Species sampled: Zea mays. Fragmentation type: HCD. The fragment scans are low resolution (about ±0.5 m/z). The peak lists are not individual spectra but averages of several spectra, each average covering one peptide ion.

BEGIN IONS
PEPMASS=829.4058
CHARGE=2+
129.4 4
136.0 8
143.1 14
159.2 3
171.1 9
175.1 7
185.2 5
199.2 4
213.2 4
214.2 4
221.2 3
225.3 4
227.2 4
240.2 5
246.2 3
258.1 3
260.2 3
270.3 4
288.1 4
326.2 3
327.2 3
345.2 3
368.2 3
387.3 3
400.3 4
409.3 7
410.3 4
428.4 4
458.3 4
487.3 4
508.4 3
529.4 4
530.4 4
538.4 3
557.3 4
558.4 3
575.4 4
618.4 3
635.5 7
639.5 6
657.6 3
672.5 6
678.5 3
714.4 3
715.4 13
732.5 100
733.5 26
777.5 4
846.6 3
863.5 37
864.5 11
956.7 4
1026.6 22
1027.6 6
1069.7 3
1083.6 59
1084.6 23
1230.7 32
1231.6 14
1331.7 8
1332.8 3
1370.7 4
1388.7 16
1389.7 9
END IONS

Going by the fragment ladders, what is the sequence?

The precursor appears at m/z 829.4058 with charge 2+; its neutral mass is 1656.797 Da.

y ladder (C-terminus first), start = water + proton (19.018):
y1 175.1: +156.1 = R
y2 246.2: +71.1 = A
y3 409.3: +163.1 = Y
y4 538.4: +129.1 = E
y5 635.5: +97.1 = P
y6 732.5: +97.0 = P
y7 863.5: +131.0 = M
y8 1026.6: +163.1 = Y
y9 1083.6: +57.0 = G
y10 1230.7: +147.1 = F
y11 1331.7: +101.0 = T
y12 1388.7: +57.0 = G
Final y -> MH+: 269.1 = tentatively L/I + R, order unknown

The b-ion series, read from the N-terminus, with a start of 1.007 (one proton):
b2 171.1: +170.1 = tentatively A + V, or G + L/I, order unknown
b3 270.3: +99.2 = V
b5 428.4: +158.1 = tentatively A + S, or G + T, order unknown
b6 575.4: +147.0 = F

Reading, N- to C-terminus: [170.1]VGTFGYMPPEYAR (unresolved stretches are given as masses).

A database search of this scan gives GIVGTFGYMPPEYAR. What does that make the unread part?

GI accounts for the 170.1 gap (calc. 170.106).
Its calculated mass is 1656.797 Da, and the precursor gives 1656.797.

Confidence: 99%
Ions assigned: {"y1": 175.1, "y2": 246.2, "y3": 409.3, "y4": 538.4, "y5": 635.5, "y6": 732.5, "y7": 863.5, "y8": 1026.6, "y9": 1083.6, "y10": 1230.7, "y11": 1331.7, "y12": 1388.7, "b2": 171.1, "b3": 270.3, "b5": 428.4, "b6": 575.4, "y5-NH3": 618.4, "y6-H2O": 714.4, "y6-NH3": 715.4, "y7-NH3": 846.6, "y12-H2O": 1370.7, "b6-H2O": 557.3, "b8-H2O": 777.5, "a2": 143.1, "a5": 400.3, "y6+i": 733.5, "y7+i": 864.5, "y8+i": 1027.6, "y9+i": 1084.6, "y10+i": 1231.6, "y11+i": 1332.8, "y12+i": 1389.7}